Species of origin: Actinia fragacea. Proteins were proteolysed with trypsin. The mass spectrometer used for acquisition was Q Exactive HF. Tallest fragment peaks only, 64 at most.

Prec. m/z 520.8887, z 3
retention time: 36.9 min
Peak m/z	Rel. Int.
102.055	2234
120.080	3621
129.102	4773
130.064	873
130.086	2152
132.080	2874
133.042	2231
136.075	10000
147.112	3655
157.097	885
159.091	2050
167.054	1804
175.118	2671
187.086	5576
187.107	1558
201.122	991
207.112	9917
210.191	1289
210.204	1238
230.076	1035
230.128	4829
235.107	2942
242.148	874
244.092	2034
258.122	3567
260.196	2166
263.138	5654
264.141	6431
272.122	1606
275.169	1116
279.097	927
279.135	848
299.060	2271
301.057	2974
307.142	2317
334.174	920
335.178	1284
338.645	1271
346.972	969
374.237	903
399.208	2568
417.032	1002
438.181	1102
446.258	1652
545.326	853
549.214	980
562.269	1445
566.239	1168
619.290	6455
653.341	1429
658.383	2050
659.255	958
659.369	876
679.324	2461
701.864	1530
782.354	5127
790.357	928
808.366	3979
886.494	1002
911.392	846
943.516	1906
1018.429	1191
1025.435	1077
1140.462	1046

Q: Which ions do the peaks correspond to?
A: 136.08: imm. Y | 619.29: y5 | 782.35: y6 | 230.13: a2 | 258.12: b2 | 175.12: y1 | 399.21: y3 | 102.06: imm. E | 159.09: imm. W | 562.27: y4 | 1025.44: y8 | 1140.46: y9 | 911.39: y7

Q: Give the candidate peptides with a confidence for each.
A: AWYDNEYGYSHR, probability 0.99

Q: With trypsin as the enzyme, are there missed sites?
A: The peptide contains none.

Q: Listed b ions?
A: b2.

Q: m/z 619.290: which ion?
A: Ion y5 is the peak at m/z 619.290: the last 5 residues (GYSHR), charge 1+.

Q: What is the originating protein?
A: Glyceraldehyde-3-phosphate dehydrogenase (LOC116300146, A0A6P8I9T7, Actinia tenebrosa), residues 312 to 323.